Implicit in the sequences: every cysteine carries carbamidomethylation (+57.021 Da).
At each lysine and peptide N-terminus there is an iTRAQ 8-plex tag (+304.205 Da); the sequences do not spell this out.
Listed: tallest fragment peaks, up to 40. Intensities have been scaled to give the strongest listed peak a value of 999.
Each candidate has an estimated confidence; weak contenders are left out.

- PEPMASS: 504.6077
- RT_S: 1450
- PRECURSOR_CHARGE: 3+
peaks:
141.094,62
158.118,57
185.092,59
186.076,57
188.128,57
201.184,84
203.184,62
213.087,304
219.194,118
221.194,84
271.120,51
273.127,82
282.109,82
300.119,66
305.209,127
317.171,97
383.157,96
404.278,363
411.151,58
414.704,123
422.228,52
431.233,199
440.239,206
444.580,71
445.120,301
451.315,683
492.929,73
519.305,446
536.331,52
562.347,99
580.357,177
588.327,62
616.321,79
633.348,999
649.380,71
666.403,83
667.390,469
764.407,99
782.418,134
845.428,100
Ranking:
1. VDNPDSEK (99%)
Molecular formula: C50[13C]14H106N16[15N]2O23
Monoisotopic mass: 1510.8089 Da
Bond coverage: 7 of 7
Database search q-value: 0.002
Source protein: Nuclear pore complex protein Nup54 (Nup54, P70582)
Location: 317-324
Residues whose order the peaks leave open: none
Labelled peaks: 185.092 (PD-28 internal) | 213.087 (PD internal) | 282.109 (PDS-18 internal) | 300.119 (PDS internal) | 305.209 (tag ion) | 404.278 (b1) | 431.233 (y5-18^2+) | 440.239 (y5^2+) | 451.315 (y1) | 519.305 (b2) | 562.347 (y2-18) | 580.357 (y2) | 616.321 (b3-17) | 633.348 (b3) | 649.380 (y3-18) | 667.390 (y3) | 764.407 (y4-18) | 782.418 (y4) | 845.428 (b5)

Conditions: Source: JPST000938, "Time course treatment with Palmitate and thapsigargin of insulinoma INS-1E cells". The sample comes from Rattus rattus. The sample: material: INS-1E insulinoma cells; strain: INS-1E. Peptides were produced with trypsin as the protease. Which instrument and fragmentation? LTQ Orbitrap Velos and HCD.